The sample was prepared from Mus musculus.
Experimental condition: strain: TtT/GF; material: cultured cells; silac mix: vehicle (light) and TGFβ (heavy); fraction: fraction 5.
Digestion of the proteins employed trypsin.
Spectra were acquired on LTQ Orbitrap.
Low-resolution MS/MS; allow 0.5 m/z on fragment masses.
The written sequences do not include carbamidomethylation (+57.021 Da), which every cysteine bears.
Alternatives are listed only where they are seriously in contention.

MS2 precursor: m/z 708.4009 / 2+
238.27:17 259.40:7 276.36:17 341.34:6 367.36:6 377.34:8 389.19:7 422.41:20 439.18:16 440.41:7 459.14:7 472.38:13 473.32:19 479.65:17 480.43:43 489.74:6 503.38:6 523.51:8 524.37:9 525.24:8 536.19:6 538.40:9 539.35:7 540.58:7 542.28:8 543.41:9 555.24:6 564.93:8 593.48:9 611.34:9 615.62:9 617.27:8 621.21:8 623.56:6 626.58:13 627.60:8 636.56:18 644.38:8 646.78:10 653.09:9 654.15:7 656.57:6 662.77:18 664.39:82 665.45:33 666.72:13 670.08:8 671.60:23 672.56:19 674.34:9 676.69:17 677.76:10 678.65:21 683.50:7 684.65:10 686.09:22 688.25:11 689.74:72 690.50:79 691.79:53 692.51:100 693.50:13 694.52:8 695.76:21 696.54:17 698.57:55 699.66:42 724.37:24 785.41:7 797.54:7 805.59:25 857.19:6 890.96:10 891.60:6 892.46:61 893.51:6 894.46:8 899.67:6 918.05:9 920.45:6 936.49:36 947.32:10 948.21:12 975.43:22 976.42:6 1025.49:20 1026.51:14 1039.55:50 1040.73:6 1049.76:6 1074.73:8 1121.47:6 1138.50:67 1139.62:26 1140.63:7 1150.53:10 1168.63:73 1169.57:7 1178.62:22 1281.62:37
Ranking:
* K[+6.0201]IEFSLPDLEGR[+6.0201] (high)
Modified residues: a heavy SILAC label on K1 and a heavy SILAC label on R12
Calculated mass: 1414.7859 Da
Intensity explained: 31%
Bonds covered: 8 of 11
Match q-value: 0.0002
From protein: 26S proteasome regulatory subunit 7 (Psmc2, P46471)
Residues: 340-351
Taxon: Mus musculus
Peaks accounted for: 238.27 -> y2 | 377.34 -> b3 | 480.43 -> y4 | 524.37 -> b4 | 611.34 -> b5 | 674.34 -> y6-H2O | 692.51 -> y6 | 693.50 -> y6 M+1 | 724.37 -> b6 | 805.59 -> y7 | 892.46 -> y8 | 893.51 -> y8 M+1 | 936.49 -> b8 | 1039.55 -> y9 | 1040.73 -> y9 M+1 | 1150.53 -> y10-H2O | 1168.63 -> y10 | 1169.57 -> y10 M+1 | 1178.62 -> b10 | 1281.62 -> y11